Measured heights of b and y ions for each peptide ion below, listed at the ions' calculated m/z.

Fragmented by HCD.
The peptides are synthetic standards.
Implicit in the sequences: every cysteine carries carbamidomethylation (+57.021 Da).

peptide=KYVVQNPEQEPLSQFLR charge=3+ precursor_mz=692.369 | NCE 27
(860.499 100%) [y7]
(430.753 64%) [y7^2+]
(732.404 36%) [b6]
(650.362 33%) [y5]
(989.541 19%) [y8]
(1117.600 19%) [y9]
(958.499 16%) [b8]
(490.302 14%) [b4]
(618.361 14%) [b5]
(1215.600 14%) [b10]
(391.234 13%) [b3]
(672.351 13%) [y11^2+]
(763.446 11%) [y6]
(608.304 10%) [b10^2+]
(435.271 8%) [y3]
(563.330 8%) [y4]
(175.119 6%) [y1]
(479.753 6%) [b8^2+]
(1086.558 6%) [b9]
(366.706 5%) [b6^2+]
(543.783 5%) [b9^2+]
(288.203 4%) [y2]
(292.166 3%) [b2]
(415.232 3%) [b7^2+]
(729.373 3%) [y12^2+]
(559.304 2%) [y9^2+]
(656.830 1%) [b11^2+]
(829.457 1%) [b7]
(1246.643 1%) [y10]
(1343.695 1%) [y11]

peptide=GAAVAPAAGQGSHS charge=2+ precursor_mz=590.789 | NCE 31
(811.369 100%) [y9]
(200.103 36%) [b3]
(882.406 36%) [y10]
(406.188 32%) [y9^2+]
(299.171 25%) [b4]
(370.208 16%) [b5]
(441.707 11%) [y10^2+]
(572.242 10%) [y6]
(643.279 10%) [y7]
(714.317 8%) [y8]
(129.066 4%) [b2]
(387.162 4%) [y4]
(981.475 3%) [y11]
(243.109 2%) [y2]
(330.141 1%) [y3]
(515.221 1%) [y5]

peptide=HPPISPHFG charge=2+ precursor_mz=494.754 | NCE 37
(235.119 100%) [b2]
(457.219 34%) [y4]
(360.167 31%) [y3]
(629.341 30%) [b6]
(532.288 29%) [b5]
(754.388 28%) [y7]
(851.441 20%) [y8]
(223.108 19%) [y2]
(315.174 19%) [b6^2+]
(377.698 15%) [y7^2+]
(426.224 13%) [y8^2+]
(544.251 13%) [y5]
(657.336 9%) [y6]
(266.648 4%) [b5^2+]
(383.703 4%) [b7^2+]
(445.256 3%) [b4]
(766.399 2%) [b7]

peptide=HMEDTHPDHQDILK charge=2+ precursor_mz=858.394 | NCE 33
(672.257 100%) [b11^2+]
(965.505 54%) [y8]
(269.107 53%) [b2]
(728.799 50%) [b12^2+]
(751.283 32%) [b6]
(753.425 29%) [y6]
(513.176 24%) [b4]
(785.341 24%) [b13^2+]
(963.362 18%) [b8]
(260.197 15%) [y2]
(614.224 15%) [b5]
(1447.681 15%) [y12]
(147.113 14%) [y1]
(789.865 14%) [y13^2+]
(373.281 12%) [y3]
(1203.612 11%) [y10]
(1343.507 11%) [b11]
(488.308 10%) [y4]
(1102.564 10%) [y9]
(614.744 8%) [b10^2+]
(724.344 7%) [y12^2+]
(1318.639 7%) [y11]
(398.149 6%) [b3]
(1100.421 6%) [b9]
(1456.591 6%) [b12]
(616.366 5%) [y5]
(868.452 5%) [y7]
(550.714 4%) [b9^2+]
(1228.480 4%) [b10]
(1578.722 4%) [y13]
(551.786 2%) [y9^2+]
(602.309 1%) [y10^2+]

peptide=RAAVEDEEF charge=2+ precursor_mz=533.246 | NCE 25
(900.406 100%) [b8]
(166.086 96%) [y1]
(771.363 66%) [b7]
(642.321 27%) [b6]
(527.294 26%) [b5]
(398.251 18%) [b4]
(295.129 9%) [y2]
(386.185 6%) [b7^2+]
(450.707 4%) [b8^2+]
(299.183 3%) [b3]
(321.664 2%) [b6^2+]
(228.146 1%) [b2]

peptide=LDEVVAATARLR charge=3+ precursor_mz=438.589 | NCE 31
(600.838 100%) [y11^2+]
(543.325 89%) [y10^2+]
(429.269 62%) [y8^2+]
(478.804 42%) [y9^2+]
(229.118 31%) [b2]
(379.735 23%) [y7^2+]
(175.119 9%) [y1]
(358.161 9%) [b3]
(758.463 6%) [y7]
(344.217 5%) [y6^2+]
(687.426 4%) [y6]
(616.389 3%) [y5]
(857.532 3%) [y8]
(288.203 2%) [y2]
(308.698 1%) [y5^2+]
(515.341 1%) [y4]

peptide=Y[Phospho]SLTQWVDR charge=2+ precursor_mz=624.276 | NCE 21
(575.294 100%) [y4]
(804.400 89%) [y6]
(703.352 56%) [y5]
(290.146 50%) [y2]
(545.201 34%) [b4]
(389.214 33%) [y3]
(673.259 31%) [b5]
(917.484 31%) [y7]
(331.069 21%) [b2]
(958.407 21%) [b7]
(459.246 17%) [y7^2+]
(444.153 16%) [b3]
(859.339 16%) [b6]
(175.119 13%) [y1]
(502.762 4%) [y8^2+]
(402.704 3%) [y6^2+]
(1004.516 3%) [y8]
(1073.434 3%) [b8]